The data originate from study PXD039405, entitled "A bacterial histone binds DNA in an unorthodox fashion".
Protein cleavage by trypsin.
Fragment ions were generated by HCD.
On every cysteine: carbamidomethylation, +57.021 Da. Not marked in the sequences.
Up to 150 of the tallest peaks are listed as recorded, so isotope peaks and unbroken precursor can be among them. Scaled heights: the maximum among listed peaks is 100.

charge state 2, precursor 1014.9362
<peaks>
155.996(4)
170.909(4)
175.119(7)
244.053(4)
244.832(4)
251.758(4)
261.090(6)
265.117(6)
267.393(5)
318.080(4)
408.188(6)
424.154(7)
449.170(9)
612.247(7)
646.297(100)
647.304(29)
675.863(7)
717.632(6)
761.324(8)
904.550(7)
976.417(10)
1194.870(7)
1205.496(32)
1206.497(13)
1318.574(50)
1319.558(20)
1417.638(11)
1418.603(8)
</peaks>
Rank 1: TSMEYVLDNSQDPQMDR (0.99)
Modifications: none | Calculated mass: 2027.8565 Da | Bond coverage: 8 of 16 | From protein: Serine/threonine protein phosphatase (B9G79_06100, A0A1Z3N6S9) | Location: 333-349 | Taxon: Bdellovibrio bacteriovorus
Annotated peaks: 646.297 y5; 1318.574 y11; 1205.496 y10; 647.304 y5 M+1; 1206.497 y10 M+1; 1417.638 y12; 976.417 y8; 449.170 b4; 761.324 y6; 175.119 y1; 424.154 internal MEY; 261.090 internal ME